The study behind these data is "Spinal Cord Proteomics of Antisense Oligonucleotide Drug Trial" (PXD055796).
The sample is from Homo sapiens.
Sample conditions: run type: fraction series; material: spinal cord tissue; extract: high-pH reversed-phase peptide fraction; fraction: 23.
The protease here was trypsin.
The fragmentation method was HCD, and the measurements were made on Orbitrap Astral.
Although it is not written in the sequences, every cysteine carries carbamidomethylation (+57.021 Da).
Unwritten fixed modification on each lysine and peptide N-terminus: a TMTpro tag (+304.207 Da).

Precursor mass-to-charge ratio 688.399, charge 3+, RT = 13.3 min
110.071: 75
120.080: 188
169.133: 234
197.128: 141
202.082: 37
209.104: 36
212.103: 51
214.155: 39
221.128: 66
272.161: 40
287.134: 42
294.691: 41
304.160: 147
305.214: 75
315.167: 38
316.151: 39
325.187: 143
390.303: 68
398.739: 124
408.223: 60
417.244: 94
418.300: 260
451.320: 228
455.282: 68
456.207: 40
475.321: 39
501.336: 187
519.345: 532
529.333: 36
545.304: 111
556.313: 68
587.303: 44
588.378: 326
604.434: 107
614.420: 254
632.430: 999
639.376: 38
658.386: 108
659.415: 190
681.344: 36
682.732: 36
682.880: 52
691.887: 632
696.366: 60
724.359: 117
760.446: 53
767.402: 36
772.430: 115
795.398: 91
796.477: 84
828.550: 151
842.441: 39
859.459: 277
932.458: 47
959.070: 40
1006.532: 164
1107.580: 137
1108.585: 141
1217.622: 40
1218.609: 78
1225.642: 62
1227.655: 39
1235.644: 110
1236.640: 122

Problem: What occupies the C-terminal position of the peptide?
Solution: Glutamate [E].

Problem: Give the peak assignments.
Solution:
304.160,y2
417.244,y3
545.304,y4
658.386,y5
772.430,y6
859.459,y7
1006.532,y8
1107.580,y9
1235.644,y10
418.300,b1
519.345,b2
632.430,b3
828.550,b5
287.134,y2-17
842.441,y7-17
1217.622,y10-18
1218.609,y10-17
501.336,b2-18
614.420,b3-18
390.303,a1
604.434,a3
169.133,int(PV-28)
197.128,int(PV)
202.082,int(SN)
315.167,int(SNL)
325.187,int(PVQ)
120.080,immonium F
305.214,whole tag
1108.585,y9 13C
1236.640,y10 13C

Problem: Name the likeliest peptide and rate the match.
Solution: ITIPVQTFSNLQIRE [99%]

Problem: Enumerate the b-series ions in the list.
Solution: b1, b2, b3 and b5.